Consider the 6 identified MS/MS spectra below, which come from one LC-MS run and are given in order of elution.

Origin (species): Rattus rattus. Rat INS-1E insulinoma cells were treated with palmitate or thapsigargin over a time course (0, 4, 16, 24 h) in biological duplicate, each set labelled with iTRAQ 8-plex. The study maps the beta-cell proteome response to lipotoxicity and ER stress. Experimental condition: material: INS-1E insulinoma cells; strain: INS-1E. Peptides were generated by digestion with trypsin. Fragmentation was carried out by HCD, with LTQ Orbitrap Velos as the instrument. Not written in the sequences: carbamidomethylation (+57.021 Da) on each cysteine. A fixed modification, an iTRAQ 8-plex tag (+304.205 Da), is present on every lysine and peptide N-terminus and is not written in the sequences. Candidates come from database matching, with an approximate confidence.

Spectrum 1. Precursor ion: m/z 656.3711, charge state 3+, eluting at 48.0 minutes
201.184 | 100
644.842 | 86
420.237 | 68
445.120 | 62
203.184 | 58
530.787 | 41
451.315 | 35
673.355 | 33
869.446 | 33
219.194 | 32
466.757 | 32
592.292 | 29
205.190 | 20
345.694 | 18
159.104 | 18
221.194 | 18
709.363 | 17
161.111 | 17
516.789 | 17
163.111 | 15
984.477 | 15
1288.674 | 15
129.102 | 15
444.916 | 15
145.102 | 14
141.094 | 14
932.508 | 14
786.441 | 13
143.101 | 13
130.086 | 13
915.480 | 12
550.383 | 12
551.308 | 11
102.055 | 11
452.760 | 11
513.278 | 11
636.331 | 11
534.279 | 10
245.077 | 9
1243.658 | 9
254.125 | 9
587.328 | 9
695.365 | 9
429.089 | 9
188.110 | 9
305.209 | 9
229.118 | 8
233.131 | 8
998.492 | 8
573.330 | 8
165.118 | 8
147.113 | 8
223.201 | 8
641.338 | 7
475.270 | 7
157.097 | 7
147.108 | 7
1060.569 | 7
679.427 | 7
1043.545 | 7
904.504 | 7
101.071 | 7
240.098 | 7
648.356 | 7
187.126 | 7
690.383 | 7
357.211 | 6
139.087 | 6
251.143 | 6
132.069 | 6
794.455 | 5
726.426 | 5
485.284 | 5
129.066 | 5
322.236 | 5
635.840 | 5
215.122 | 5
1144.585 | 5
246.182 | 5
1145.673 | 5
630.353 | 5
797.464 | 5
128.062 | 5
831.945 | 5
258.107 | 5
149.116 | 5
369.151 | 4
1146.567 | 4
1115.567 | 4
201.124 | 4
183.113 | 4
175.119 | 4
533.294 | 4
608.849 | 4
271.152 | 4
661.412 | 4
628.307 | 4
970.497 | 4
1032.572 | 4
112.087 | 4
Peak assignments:
451.315 → y1 +K
550.383 → y2 +V
679.427 → y3 +E
794.455 → y4 +D
420.237 → b1 +D
534.279 → b2 +N
690.383 → b3 +R
345.694 → b3(2+)
932.508 → b5 +IE
466.757 → b5(2+)
1060.569 → b6 +Q
530.787 → b6(2+)
587.328 → b7(2+) +L
1288.674 → b8 +D
644.842 → b8(2+)
709.363 → b9(2+) +E
661.412 → y3-18
630.353 → y8-18(2+)
673.355 → b3-17
786.441 → b4-17
915.480 → b5-17
1043.545 → b6-17
635.840 → b8-18(2+)
636.331 → b8-17(2+)
904.504 → a5
1032.572 → a6
513.278 → int(NRIE)
101.071 → imm Q
102.055 → imm E
112.087 → imm R-17
305.209 → cleaved tag
Peptide: DNRIEQLDEVK
Est. probability: 0.99
Theoretical neutral mass: 1966.0945 Da
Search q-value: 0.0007
Source protein: Nischarin (Nisch, Q4G017)

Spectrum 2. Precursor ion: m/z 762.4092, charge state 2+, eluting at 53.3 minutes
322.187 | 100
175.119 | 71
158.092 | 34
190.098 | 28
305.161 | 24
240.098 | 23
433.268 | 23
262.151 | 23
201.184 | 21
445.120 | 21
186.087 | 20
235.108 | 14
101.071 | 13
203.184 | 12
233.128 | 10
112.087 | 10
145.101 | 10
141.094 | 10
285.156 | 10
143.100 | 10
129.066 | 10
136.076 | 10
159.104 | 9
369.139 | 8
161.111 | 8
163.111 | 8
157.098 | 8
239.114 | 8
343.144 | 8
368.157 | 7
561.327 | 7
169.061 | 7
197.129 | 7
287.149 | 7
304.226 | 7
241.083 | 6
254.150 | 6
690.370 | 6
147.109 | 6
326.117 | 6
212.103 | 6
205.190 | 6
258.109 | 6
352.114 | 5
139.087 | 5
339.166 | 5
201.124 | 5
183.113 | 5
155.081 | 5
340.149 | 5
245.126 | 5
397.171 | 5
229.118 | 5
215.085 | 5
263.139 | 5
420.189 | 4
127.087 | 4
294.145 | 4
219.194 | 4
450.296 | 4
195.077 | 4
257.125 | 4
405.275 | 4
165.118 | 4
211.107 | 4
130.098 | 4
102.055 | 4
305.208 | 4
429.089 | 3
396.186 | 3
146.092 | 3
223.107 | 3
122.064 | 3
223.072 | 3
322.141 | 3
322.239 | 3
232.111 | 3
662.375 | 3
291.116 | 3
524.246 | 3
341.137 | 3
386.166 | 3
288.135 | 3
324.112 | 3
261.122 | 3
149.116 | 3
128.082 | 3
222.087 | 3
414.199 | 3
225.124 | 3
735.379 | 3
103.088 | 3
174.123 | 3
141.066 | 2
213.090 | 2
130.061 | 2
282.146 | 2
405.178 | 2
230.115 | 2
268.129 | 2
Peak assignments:
175.119 → y1 +R
322.187 → y2 +F
735.379 → y6
433.268 → b1 +Q
561.327 → b2 +Q
690.370 → b3 +E
158.092 → y1-17
305.161 → y2-17
420.189 → y3-17
405.275 → a1
662.375 → a3
285.156 → int(VGQ)
414.199 → int(QEVG)
101.071 → imm Q
102.055 → imm E
112.087 → imm R-17
305.208 → cleaved tag
Peptide: QQEVGQLDFR
Est. probability: 0.99
Theoretical neutral mass: 1522.8047 Da
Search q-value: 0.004
Source protein: Myosin light chain kinase, smooth muscle (Mylk, D3ZFU9)

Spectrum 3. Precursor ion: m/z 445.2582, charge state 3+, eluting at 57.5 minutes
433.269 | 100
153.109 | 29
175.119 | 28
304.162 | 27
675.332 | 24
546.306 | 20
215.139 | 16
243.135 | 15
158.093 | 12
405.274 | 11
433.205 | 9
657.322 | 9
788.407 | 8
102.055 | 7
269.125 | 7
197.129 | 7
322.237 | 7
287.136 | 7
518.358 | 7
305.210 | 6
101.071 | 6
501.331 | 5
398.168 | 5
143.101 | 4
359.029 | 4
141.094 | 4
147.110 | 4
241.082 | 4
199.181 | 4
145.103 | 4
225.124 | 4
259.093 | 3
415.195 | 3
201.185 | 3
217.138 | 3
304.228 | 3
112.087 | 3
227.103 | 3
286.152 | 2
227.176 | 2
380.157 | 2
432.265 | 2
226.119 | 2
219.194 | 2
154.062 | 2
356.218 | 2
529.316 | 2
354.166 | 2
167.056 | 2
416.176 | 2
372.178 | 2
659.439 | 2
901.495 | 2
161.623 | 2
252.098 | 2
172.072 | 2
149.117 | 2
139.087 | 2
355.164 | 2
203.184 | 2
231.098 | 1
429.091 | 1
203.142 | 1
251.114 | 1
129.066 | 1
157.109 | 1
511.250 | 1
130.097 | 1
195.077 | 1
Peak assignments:
175.119 → y1 +R
304.162 → y2 +E
433.205 → y3 +E
675.332 → y5 +EL
788.407 → y6 +L
901.495 → y7 +I
433.269 → b1 +Q
659.439 → b3 +IL
157.109 → y1-18
158.093 → y1-17
286.152 → y2-18
287.136 → y2-17
415.195 → y3-18
416.176 → y3-17
657.322 → y5-18
405.274 → a1
518.358 → a2
199.181 → int(IL-28)
215.139 → int(LE-28)
225.124 → int(LE-18)
227.176 → int(IL)
231.098 → int(EE-28)
241.082 → int(EE-18)
243.135 → int(LE)
259.093 → int(EE)
354.166 → int(ELE-18)
356.218 → int(ILE)
372.178 → int(ELE)
101.071 → imm Q
102.055 → imm E
112.087 → imm R-17
305.210 → cleaved tag
Peptide: QILELEER
Est. probability: 0.99
Theoretical neutral mass: 1332.7556 Da
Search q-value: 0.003
Source protein: Alpha-internexin (Ina, P23565)

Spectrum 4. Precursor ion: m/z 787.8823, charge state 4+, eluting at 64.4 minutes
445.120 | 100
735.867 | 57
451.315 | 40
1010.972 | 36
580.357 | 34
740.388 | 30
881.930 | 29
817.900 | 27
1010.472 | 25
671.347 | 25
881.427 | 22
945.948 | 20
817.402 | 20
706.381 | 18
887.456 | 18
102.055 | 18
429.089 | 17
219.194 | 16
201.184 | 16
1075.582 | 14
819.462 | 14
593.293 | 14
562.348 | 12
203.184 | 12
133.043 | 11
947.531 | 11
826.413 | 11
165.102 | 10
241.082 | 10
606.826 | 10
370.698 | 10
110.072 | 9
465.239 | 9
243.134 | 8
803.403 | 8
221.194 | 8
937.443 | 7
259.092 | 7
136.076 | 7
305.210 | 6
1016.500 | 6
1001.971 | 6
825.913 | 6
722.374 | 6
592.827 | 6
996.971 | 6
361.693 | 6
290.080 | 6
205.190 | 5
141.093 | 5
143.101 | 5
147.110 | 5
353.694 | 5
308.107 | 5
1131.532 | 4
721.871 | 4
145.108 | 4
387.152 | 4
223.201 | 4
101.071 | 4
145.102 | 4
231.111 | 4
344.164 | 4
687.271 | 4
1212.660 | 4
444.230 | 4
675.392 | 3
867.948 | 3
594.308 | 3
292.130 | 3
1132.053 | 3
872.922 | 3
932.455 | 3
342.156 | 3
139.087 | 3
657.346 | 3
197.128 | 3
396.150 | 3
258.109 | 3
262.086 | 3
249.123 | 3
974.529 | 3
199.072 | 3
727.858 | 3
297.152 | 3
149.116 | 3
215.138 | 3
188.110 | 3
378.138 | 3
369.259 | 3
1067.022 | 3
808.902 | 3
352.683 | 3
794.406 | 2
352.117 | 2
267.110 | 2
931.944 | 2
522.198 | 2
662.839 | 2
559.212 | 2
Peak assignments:
451.315 → y1 +K
580.357 → y2 +E
740.388 → y3 +C
370.698 → y3(2+)
887.456 → y4 +F
444.230 → y4(2+)
1016.500 → y5 +E
465.239 → b1 +C
593.293 → b2 +Q
706.381 → b3 +L
819.462 → b4 +L
947.531 → b5 +Q
1075.582 → b6 +Q
1212.660 → b7 +H
606.826 → b7(2+)
671.347 → b8(2+) +E
735.867 → b9(2+) +E
817.402 → b10(2+) +Y
881.427 → b11(2+) +Q
945.948 → b12(2+) +E
1010.472 → b13(2+) +E
1067.022 → b14(2+) +L
1131.532 → b15(2+) +E
562.348 → y2-18
722.374 → y3-18
361.693 → y3-18(2+)
662.839 → b8-17(2+)
872.922 → b11-17(2+)
937.443 → b12-17(2+)
1001.971 → b13-17(2+)
215.138 → int(EL-28)
241.082 → int(EE-18)
243.134 → int(EL)
258.109 → int(QE)
259.092 → int(EE)
262.086 → int(CE-28)
267.110 → int(HE)
290.080 → int(CE)
292.130 → int(YQ)
308.107 → int(FC)
378.138 → int(HEE-18)
387.152 → int(QEE)
396.150 → int(HEE)
559.212 → int(HEEY)
101.071 → imm Q
102.055 → imm E
110.072 → imm H
133.043 → imm C(cam)
136.076 → imm Y
305.210 → cleaved tag
817.900 → b10(2+) M+1
881.930 → b11(2+) M+1
1010.972 → b13(2+) M+1
Peptide: CQLLQQHEEYQEELEFCEK
Est. probability: 0.99
Theoretical neutral mass: 3147.5103 Da
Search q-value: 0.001
Source protein: Hsp70-binding protein 1 (Hspbp1, Q6IMX7)

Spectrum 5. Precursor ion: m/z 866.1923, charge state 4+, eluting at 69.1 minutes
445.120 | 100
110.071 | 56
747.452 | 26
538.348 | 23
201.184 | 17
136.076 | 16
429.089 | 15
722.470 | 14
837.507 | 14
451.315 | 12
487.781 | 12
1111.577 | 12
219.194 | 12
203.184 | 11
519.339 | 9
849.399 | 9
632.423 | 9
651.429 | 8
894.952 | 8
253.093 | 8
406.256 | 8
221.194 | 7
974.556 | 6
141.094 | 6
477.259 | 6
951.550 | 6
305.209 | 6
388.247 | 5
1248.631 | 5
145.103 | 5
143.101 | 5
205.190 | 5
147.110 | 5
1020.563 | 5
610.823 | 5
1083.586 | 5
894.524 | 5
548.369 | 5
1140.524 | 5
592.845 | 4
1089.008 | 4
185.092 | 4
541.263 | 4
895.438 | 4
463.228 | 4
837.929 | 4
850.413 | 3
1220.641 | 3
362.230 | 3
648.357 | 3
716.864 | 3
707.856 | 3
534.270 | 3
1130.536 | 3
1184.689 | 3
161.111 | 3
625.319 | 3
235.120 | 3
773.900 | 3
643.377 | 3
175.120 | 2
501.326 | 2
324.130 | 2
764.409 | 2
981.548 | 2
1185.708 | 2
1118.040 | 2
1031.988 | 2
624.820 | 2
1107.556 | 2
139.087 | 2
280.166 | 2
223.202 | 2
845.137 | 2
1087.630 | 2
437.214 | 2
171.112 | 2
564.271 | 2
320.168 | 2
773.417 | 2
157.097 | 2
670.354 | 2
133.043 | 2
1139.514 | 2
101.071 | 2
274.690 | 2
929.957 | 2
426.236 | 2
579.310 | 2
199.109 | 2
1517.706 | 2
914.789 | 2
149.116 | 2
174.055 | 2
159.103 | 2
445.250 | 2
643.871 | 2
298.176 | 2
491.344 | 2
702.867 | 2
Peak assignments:
451.315 → y1 +K
538.348 → y2 +S
651.429 → y3 +I
722.470 → y4 +A
837.507 → y5 +D
974.556 → y6 +H
487.781 → y6(2+)
1087.630 → y7 +L
1184.689 → y8 +P
592.845 → y8(2+)
643.377 → y9(2+) +T
1107.556 → y18(2+)
406.256 → b1 +T
519.339 → b2 +L
632.423 → b3 +L
747.452 → b4 +D
894.524 → b5 +F
951.550 → b6 +G
1111.577 → b7 +C
1248.631 → b8 +H
624.820 → b8(2+)
716.864 → b10(2+) +PS
773.417 → b11(2+) +L
894.952 → b13(2+) +QD
1089.008 → b17(2+)
1139.514 → b18(2+) +T
501.326 → b2-18
707.856 → b10-18(2+)
764.409 → b11-18(2+)
929.957 → b14-17(2+)
1130.536 → b18-18(2+)
491.344 → a2
1083.586 → a7
1220.641 → a8
157.097 → int(PS-28)
171.112 → int(TP-28)
185.092 → int(PS)
199.109 → int(TP)
235.120 → int(HP)
253.093 → int(HD)
280.166 → int(PSL-18)
298.176 → int(PSL)
324.130 → int(HDA)
426.236 → int(PSLQ)
437.214 → int(LHDA)
463.228 → int(PLHD)
534.270 → int(PLHDA)
541.263 → int(PSLQD)
101.071 → imm Q
110.071 → imm H
133.043 → imm C(cam)
305.209 → cleaved tag
625.319 → b8(2+) M+1
643.871 → y9(2+) M+1
1185.708 → y8 M+1
Peptide: TLLDFGCHPSLQDSEGDTPLHDAISK
Est. probability: 0.99
Theoretical neutral mass: 3460.7394 Da
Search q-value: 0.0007
Source protein: E3 ubiquitin-protein ligase MIB1 (Mib1, D3ZUV2)

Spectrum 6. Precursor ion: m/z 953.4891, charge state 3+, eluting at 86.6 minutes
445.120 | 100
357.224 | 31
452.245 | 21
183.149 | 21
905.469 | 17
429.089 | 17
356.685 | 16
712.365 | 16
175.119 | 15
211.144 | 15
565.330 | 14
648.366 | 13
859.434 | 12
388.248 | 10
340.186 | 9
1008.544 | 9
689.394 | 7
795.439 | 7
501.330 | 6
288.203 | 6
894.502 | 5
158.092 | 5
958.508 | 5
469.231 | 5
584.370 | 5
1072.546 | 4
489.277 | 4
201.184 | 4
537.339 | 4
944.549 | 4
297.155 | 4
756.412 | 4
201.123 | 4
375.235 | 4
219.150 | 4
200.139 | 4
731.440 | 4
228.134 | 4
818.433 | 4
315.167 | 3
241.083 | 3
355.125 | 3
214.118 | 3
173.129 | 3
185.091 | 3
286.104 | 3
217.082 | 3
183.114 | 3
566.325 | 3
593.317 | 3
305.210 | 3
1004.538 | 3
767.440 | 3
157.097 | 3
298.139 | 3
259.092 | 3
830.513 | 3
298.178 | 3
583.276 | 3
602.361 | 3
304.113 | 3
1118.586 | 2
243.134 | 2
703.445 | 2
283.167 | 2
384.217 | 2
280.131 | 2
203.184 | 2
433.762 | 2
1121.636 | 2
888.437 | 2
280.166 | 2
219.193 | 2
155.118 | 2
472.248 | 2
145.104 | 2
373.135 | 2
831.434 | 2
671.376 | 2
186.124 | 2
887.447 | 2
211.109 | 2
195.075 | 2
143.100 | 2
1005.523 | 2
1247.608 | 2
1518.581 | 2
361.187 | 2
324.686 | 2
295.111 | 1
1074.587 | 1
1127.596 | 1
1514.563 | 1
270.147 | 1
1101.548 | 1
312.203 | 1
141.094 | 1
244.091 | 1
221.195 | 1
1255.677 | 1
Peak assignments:
175.119 → y1 +R
288.203 → y2 +L
375.235 → y3 +S
489.277 → y4 +N
602.361 → y5 +L
689.394 → y6 +S
818.433 → y7 +E
905.469 → y8 +S
1004.538 → y9 +V
1118.586 → y10 +N
1247.608 → y11 +E
452.245 → b1 +M(ox)
565.330 → b2 +L
712.365 → b3 +M(ox)
859.434 → b4 +F
958.508 → b5 +V
1072.546 → b6 +N
158.092 → y1-17
357.224 → y3-18
472.248 → y4-17
671.376 → y6-18
887.447 → y8-18
888.437 → y8-17
1101.548 → y10-17
501.330 → b2-64
648.366 → b3-64
795.439 → b4-64
894.502 → b5-64
1008.544 → b6-64
1121.636 → b7-64
537.339 → a2
831.434 → a4
280.166 → int(ISP-18)
286.104 → int(SES-18)
297.155 → int(NIS-18)
298.178 → int(ISP)
304.113 → int(SES)
315.167 → int(NIS)
340.186 → int(PLE)
355.125 → int(EEN-18)
361.187 → int(FVN)
373.135 → int(EEN)
469.231 → int(PLEE)
583.276 → int(PLEEN)
305.210 → cleaved tag
566.325 → b2 M+1
Peptide: M(ox)LM(ox)FVNISPLEENVSESLNSLR
Est. probability: 0.99
Theoretical neutral mass: 2857.4508 Da
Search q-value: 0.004